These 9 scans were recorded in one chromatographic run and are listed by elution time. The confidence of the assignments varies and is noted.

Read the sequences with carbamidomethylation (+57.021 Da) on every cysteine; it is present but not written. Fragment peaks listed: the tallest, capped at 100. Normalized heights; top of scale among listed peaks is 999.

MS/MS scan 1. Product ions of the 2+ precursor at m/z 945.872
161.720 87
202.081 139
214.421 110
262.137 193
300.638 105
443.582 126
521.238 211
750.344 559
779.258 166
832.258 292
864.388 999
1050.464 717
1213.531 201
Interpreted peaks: 262.14 [y2] | 521.24 [y4] | 750.34 [y7] | 864.39 [y8] | 1050.46 [y9] | 1213.53 [y10] | 202.08 [b2]
Best candidate: NSSGGDCYWNGTACVDK, probability 0.90
PTMs: only the fixed ones
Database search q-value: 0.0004

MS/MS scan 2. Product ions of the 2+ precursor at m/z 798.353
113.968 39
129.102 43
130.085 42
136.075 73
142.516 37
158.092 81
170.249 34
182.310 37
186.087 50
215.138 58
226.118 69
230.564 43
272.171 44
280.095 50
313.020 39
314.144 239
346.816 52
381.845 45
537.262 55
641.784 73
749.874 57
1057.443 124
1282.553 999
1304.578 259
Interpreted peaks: 537.26 [y5] | 1057.44 [y9] | 1282.55 [y11] | 641.78 [y11^2+] | 186.09 [b2] | 314.14 [b3] | 129.10 [y1-18] | 130.09 [y1-17] | 158.09 [a2] | 226.12 [int QP]
Best candidate: NAQPQFEEDADGFK, probability 0.90
PTMs: none
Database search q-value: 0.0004

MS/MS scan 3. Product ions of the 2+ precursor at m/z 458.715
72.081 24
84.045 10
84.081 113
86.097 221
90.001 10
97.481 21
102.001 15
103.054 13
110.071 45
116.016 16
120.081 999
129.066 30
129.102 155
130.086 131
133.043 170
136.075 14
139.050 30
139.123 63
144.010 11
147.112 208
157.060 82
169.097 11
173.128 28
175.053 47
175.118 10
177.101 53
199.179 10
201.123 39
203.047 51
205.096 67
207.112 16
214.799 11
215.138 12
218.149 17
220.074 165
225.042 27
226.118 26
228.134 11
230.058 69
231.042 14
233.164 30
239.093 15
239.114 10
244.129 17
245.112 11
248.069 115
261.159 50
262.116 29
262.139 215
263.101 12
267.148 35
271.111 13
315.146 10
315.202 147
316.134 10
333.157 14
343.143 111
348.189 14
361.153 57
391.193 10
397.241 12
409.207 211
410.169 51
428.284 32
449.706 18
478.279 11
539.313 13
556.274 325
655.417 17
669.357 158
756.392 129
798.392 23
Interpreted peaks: 147.11 [y1] | 262.14 [y2] | 409.21 [y3] | 556.27 [y4] | 669.36 [y5] | 756.39 [y6] | 248.07 [b2] | 361.15 [b3] | 129.10 [y1-18] | 130.09 [y1-17] | 244.13 [y2-18] | 245.11 [y2-17] | 391.19 [y3-18] | 230.06 [b2-18] | 343.14 [b3-18] | 133.04 [a1] | 220.07 [a2] | 333.16 [a3] | 449.71 [precursor-18^2+] | 173.13 [int SI-28] | 201.12 [int SI] | 233.16 [int IF-28] | 261.16 [int IF] | 263.10 [int FD] | 348.19 [int SIF] | 410.17 [int FFD] | 84.08 [imm. K-17] | 86.10 [imm. L/I] | 120.08 [imm. F]
Best candidate: CSIFFDK, probability 0.99
PTMs: only the fixed ones
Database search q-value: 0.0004

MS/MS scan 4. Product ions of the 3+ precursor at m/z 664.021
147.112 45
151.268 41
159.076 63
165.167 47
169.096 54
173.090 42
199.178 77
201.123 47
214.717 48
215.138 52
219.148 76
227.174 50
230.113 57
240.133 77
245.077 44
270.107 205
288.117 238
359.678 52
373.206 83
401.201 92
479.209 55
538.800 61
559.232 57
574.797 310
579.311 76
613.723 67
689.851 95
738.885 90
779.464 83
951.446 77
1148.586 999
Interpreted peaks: 147.11 [y1] | 579.31 [y5] | 1148.59 [y10] | 574.80 [y10^2+] | 738.89 [y14^2+] | 173.09 [b2] | 288.12 [b3] | 401.20 [b4] | 270.11 [b3-18] | 373.21 [a4] | 159.08 [int SA] | 169.10 [int AP] | 199.18 [int LL-28] | 227.17 [int LL] | 230.11 [int SAA] | 240.13 [int AAP]
Best candidate: ATDLLVSAAPSQEKPSFTK, probability 0.90
PTMs: none
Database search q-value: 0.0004
Source protein: Uncharacterized protein (GSPATT00004234001, A0BC73)
Location: 711-729

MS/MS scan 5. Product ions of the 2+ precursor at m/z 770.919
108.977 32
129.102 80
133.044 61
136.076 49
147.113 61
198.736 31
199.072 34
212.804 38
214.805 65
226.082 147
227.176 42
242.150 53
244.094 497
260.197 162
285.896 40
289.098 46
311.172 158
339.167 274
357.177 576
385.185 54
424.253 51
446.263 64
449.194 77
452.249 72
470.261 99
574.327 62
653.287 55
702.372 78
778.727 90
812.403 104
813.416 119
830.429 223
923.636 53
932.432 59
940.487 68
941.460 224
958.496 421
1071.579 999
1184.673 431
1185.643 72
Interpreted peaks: 147.11 [y1] | 260.20 [y2] | 446.26 [y4] | 574.33 [y5] | 702.37 [y6] | 830.43 [y7] | 958.50 [y8] | 1071.58 [y9] | 1184.67 [y10] | 244.09 [b2] | 357.18 [b3] | 470.26 [b4] | 129.10 [y1-18] | 813.42 [y7-17] | 940.49 [y8-18] | 941.46 [y8-17] | 226.08 [b2-18] | 339.17 [b3-18] | 452.25 [b4-18] | 227.18 [int LL] | 242.15 [int LQ] | 385.19 [int QQQ]
Best candidate: ENLLLQQQQADLK, probability 0.99
PTMs: none
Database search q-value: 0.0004
Source protein: Chromosome undetermined scaffold_1, whole genome shotgun sequence (GSPATT00000536001, Q6BGJ9)
Location: 71-83

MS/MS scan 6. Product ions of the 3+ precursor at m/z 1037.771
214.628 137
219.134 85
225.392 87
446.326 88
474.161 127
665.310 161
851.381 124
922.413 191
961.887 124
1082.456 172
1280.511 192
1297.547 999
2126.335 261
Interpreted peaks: 665.31 [y6] | 851.38 [y7] | 1082.46 [y9] | 1297.55 [y11] | 1280.51 [y11-17] | 474.16 [int PTCD]
Best candidate: TVDCTTYTTQPTCDAVNTCAWNDTTSK, probability 0.60

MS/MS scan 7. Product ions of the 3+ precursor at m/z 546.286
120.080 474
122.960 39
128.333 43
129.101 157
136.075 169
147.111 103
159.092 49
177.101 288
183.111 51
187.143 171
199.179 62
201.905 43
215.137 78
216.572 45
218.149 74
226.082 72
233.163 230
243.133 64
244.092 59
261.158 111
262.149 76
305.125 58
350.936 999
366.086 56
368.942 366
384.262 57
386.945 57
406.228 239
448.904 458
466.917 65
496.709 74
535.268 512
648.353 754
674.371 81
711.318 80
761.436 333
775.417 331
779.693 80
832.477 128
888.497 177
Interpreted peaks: 147.11 [y1] | 218.15 [y2] | 406.23 [y4] | 535.27 [y5] | 648.35 [y6] | 761.44 [y7] | 832.48 [y8] | 261.16 [b2] | 129.10 [y1-18] | 233.16 [a2] | 215.14 [int LE-28] | 243.13 [int LE] | 244.09 [int DQ] | 120.08 [imm. F]
Best candidate: IFEATDQALLESTAK, probability 0.99
PTMs: none
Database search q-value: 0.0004
Source protein: Translation elongation factor EF1B beta/delta subunit guanine nucleotide exchange domain-containing protein (GSPATT00030684001, A0BNC9)
Location: 149-163

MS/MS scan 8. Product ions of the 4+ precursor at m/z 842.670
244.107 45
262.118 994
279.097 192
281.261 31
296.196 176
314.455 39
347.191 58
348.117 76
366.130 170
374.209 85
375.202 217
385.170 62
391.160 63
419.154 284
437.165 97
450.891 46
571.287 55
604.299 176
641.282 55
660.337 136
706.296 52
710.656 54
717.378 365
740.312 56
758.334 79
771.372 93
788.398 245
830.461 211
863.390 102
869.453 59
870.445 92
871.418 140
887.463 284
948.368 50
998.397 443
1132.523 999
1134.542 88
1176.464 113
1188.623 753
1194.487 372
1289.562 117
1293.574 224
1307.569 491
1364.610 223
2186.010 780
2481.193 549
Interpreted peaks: 347.19 [y3] | 604.30 [y5] | 717.38 [y6] | 830.46 [y7] | 1188.62 [y10] | 2186.01 [y19] | 2481.19 [y22] | 374.21 [b3] | 660.34 [b6] | 788.40 [b7] | 887.46 [b8] | 1134.54 [y20-17^2+] | 571.29 [b5-18] | 771.37 [b7-17] | 869.45 [b8-18] | 870.45 [b8-17] | 296.20 [int VPV] | 375.20 [int NFL]
Best candidate: IIM[Oxidation]TNAQVPVVPGYHGENQDPNFLLQEAEK, probability 0.90
PTMs: oxidation on M3
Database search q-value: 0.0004
Source protein: Uncharacterized protein (GSPATT00001876001, A0D718)
Location: 123-152

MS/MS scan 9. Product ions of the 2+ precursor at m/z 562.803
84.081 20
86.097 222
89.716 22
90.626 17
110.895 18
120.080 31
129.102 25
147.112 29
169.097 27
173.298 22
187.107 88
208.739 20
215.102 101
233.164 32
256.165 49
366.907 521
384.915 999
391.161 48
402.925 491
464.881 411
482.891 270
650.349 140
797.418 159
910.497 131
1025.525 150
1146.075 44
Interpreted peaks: 147.11 [y1] | 650.35 [y5] | 797.42 [y6] | 910.50 [y7] | 1025.53 [y8] | 215.10 [b2] | 129.10 [y1-18] | 187.11 [a2] | 391.16 [int FNE] | 84.08 [imm. K-17] | 86.10 [imm. L/I] | 120.08 [imm. F]
Best candidate: VDLFNEFLK, probability 0.99
PTMs: none
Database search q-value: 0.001

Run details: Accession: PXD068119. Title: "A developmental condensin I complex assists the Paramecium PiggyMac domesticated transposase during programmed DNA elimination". Sample source (organism): Paramecium tetraurelia. The study asks how the Paramecium PiggyMac (Pgm) domesticated transposase and its PgmL partners are targeted during programmed DNA elimination. Proximity labelling proteomes of Pgm and PgmL4a revealed condensin I subunits, and immunoprecipitations of a developmental condensin tested its physical links to the cleavage machinery. Protein cleavage by trypsin. Recorded on timsTOF Pro 2.